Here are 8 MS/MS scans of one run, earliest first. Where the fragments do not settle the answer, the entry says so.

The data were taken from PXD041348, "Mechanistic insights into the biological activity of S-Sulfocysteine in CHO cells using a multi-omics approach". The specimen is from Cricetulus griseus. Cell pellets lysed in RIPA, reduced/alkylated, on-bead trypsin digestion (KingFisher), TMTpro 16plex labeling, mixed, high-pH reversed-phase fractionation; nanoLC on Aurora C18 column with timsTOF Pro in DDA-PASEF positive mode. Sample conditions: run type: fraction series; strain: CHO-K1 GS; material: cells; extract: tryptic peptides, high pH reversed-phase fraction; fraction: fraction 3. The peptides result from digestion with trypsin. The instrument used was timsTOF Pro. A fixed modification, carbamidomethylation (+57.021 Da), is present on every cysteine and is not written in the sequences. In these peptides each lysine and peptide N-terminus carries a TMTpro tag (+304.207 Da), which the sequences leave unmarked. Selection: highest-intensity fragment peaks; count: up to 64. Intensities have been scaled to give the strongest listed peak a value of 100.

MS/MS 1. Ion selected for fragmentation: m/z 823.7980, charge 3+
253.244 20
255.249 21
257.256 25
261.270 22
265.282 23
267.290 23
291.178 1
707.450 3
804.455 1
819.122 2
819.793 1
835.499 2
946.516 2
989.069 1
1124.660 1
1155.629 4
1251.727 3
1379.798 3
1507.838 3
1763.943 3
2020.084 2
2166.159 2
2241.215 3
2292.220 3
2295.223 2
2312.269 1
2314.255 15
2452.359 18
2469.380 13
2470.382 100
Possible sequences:
  KEQQQQQQQQQK	low
Observed mass: 2468.372 Da
Fragment assignments:
  707.450 y3
  835.499 y4
  946.516 y5-NH3

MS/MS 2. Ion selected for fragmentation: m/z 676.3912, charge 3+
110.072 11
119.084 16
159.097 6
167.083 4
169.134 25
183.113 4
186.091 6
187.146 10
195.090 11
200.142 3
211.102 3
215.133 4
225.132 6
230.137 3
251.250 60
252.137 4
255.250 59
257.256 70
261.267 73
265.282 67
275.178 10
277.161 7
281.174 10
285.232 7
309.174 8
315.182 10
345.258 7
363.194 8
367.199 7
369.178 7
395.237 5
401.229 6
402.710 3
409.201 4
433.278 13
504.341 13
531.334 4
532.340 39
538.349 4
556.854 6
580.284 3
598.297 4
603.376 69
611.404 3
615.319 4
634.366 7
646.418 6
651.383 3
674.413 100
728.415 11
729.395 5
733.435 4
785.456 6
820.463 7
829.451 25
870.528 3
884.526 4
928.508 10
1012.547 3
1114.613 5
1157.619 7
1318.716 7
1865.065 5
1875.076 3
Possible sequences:
  AGVAAPVTQVTLQT(-18.01)TQR	low
  AGVAAPVTQVTLQTT(-18.01)QR	low
The doubt is over which residue is modified.
Observed mass: 2026.152 Da
Fragment assignments under the best match:
  433.278 b2
  504.341 a3
  532.340 b3
  598.297 y5-NH3
  603.376 b4
  615.319 y5
  646.418 a5
  674.413 b5
  728.415 y6
  829.451 y7
  870.528 b7
  928.508 y8
  1157.619 y10

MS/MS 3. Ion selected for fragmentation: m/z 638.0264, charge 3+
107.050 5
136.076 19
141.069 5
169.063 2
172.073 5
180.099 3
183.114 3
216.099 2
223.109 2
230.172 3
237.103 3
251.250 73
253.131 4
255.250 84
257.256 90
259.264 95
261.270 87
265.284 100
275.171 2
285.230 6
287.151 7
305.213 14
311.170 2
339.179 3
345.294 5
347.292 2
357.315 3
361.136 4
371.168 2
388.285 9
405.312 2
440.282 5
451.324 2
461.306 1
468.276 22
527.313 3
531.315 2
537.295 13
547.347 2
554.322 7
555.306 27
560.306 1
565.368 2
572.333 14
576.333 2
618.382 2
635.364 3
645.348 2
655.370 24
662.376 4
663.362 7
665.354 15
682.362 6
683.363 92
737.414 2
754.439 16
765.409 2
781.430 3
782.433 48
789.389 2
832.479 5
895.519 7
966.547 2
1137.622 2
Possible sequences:
  YSQVLANGLD(-18.01)NK	high
Calculated monoisotopic mass: 1911.0711 Da
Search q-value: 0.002
Observed mass: 1911.057 Da
Fragment assignments:
  136.076 imm. Y
  305.213 tag ion
  440.282 a1
  451.324 y1
  468.276 b1
  527.313 a2
  537.295 b2-H2O
  547.347 y2-H2O
  555.306 b2
  565.368 y2
  645.348 y3-NH3
  655.370 a3
  662.376 y3
  665.354 b3-H2O
  683.363 b3
  754.439 a4
  765.409 b4-NH3
  782.433 b4
  832.479 y5
  895.519 b5
  966.547 b6
  1137.622 b8

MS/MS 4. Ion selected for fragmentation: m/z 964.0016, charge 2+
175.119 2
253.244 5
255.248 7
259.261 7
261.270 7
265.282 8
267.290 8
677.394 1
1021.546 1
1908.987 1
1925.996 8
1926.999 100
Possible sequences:
  CVIGGDGSLTGANVFR	low
Observed mass: 1925.989 Da
Fragment assignments:
  175.119 y1
  677.394 b3
  1021.546 y10
  1926.999 precursor

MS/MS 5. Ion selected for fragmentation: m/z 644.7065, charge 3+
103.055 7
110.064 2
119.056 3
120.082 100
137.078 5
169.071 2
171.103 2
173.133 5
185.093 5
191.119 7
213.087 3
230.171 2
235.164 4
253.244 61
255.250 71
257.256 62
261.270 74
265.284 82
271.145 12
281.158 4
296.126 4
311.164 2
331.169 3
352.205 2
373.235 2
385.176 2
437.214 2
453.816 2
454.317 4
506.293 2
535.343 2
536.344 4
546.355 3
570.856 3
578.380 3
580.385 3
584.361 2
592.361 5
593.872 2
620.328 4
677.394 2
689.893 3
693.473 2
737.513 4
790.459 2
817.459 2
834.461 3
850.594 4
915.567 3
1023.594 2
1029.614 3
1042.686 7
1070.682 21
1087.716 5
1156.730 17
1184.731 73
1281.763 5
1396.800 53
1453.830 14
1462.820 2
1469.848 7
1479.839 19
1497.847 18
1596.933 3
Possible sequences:
  KIGYNPDTVAFV	very high
Calculated monoisotopic mass: 1931.1013 Da
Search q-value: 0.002
Observed mass: 1931.098 Da
Fragment assignments:
  120.082 imm. F
  454.317 b3++
  584.361 b5-NH3++
  689.893 b7-H2O++
  737.513 b1
  790.459 b9-NH3++
  850.594 b2
  1042.686 a4
  1070.682 b4
  1156.730 a5
  1184.731 b5
  1281.763 b6
  1396.800 b7
  1469.848 a8
  1479.839 b8-H2O
  1497.847 b8
  1596.933 b9

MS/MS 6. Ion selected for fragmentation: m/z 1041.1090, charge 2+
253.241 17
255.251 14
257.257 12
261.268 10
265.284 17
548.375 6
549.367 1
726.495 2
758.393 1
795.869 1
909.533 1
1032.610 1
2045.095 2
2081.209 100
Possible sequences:
  PLVIEFTEQTAPK	low
Observed mass: 2080.203 Da
Fragment assignments:
  548.375 y2
  1032.610 precursor-NH3++
  2081.209 precursor

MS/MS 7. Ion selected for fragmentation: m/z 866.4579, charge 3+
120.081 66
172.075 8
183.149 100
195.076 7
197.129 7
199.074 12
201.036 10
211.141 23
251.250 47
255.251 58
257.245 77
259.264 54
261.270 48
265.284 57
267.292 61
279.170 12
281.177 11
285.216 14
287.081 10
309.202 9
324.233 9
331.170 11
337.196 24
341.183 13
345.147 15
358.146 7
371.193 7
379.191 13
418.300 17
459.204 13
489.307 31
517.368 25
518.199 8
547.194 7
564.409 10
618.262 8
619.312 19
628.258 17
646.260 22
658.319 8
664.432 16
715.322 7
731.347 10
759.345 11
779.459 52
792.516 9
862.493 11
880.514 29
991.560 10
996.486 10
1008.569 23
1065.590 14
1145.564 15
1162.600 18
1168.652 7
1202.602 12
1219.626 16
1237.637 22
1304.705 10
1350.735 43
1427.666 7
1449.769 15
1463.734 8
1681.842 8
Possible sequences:
  IVFDTQGDGILGAGSCGGVPILF	very high
Calculated monoisotopic mass: 2596.3532 Da
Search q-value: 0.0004
Observed mass: 2596.352 Da
Fragment assignments:
  120.081 imm. F
  279.170 y2
  418.300 b1
  489.307 y4
  517.368 b2
  664.432 b3
  779.459 b4
  862.493 b5-H2O
  880.514 b5
  1008.569 b6
  1065.590 b7
  1162.600 b8-H2O
  1219.626 b9-H2O
  1237.637 b9
  1350.735 b10

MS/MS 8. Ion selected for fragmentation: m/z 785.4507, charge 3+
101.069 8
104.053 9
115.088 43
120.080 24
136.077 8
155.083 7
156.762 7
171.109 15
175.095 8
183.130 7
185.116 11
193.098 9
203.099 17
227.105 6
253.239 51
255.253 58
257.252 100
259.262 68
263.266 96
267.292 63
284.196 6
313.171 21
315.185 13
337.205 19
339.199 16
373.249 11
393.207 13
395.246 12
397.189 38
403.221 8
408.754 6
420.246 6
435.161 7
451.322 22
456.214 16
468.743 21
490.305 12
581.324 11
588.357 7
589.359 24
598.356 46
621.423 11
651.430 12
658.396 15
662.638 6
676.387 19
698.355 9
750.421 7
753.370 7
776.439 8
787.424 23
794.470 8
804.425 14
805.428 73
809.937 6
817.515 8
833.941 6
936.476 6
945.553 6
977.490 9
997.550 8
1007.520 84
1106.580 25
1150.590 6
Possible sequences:
  GQVSEMAVLLIDPVPQIGAL	high
Calculated monoisotopic mass: 2353.3252 Da
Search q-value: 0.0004
Observed mass: 2353.330 Da
Fragment assignments:
  101.069 imm. Q
  104.053 imm. M
  284.196 internal AVL
  339.199 internal PQI
  373.249 y4
  581.324 y6-NH3
  589.359 b3
  598.356 y6
  658.396 b4-H2O
  676.387 b4
  787.424 b5-H2O
  794.470 y8
  805.428 b5
  936.476 b6
  1007.520 b7
  1106.580 b8